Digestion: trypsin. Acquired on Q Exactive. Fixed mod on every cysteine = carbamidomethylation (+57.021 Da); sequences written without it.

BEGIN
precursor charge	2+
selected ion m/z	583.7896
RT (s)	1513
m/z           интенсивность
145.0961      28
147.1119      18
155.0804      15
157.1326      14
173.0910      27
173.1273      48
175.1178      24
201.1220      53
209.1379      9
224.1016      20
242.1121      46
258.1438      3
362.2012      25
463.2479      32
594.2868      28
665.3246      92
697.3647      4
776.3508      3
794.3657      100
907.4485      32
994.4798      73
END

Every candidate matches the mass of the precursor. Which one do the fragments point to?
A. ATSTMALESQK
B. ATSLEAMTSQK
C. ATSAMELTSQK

Answer B: ATSLEAMTSQK.

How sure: 0.99
Annotated peaks:
145.0961 a2
147.1119 y1
155.0804 b2-H2O
173.0910 b2
173.1273 SL-CO internal
201.1220 SL internal
242.1121 b3-H2O
258.1438 y2-NH3
362.2012 y3
463.2479 y4
594.2868 y5
665.3246 y6
776.3508 y7-H2O
794.3657 y7
907.4485 y8
994.4798 y9